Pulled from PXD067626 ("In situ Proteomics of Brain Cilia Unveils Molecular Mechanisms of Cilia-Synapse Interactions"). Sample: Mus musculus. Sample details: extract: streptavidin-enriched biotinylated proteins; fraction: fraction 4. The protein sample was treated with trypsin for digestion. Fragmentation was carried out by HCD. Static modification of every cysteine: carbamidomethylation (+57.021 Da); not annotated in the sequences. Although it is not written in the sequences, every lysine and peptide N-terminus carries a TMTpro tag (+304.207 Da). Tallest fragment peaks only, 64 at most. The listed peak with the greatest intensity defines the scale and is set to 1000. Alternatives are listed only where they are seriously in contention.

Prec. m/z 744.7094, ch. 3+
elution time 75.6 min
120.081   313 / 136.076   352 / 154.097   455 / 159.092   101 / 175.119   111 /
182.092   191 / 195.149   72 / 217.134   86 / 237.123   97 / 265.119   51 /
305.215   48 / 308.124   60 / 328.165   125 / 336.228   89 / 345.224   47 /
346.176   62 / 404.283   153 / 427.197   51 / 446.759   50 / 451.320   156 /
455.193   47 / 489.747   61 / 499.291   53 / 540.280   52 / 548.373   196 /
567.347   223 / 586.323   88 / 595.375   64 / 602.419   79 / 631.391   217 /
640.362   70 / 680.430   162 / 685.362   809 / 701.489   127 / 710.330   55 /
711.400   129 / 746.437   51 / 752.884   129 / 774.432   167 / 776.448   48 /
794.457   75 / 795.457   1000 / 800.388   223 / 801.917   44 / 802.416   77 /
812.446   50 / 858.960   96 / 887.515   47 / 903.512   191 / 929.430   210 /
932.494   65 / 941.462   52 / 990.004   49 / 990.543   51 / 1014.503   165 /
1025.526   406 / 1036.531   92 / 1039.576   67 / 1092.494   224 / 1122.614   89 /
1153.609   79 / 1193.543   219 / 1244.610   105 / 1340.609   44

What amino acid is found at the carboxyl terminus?
The residue is arginine (R).

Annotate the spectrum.
120.081 (imm(F)), 136.076 (imm(Y)), 175.119 (y1), 237.123 (TY-CO internal), 265.119 (TY internal), 305.215 (tag ion), 328.165 (PFT-H2O internal), 345.224 (y3), 346.176 (PFT internal), 404.283 (b1), 567.347 (b2), 680.430 (b3), 685.362 (y6), 710.330 (y12-H2O^2), 795.457 (b4), 800.388 (y7), 929.430 (y8), 1039.576 (b6), 1092.494 (y9), 1122.614 (b7-H2O), 1193.543 (y10), 1340.609 (y11)

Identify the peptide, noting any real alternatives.
VYIDPFTYEDPNEAVR - 99%

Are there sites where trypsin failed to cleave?
No missed sites.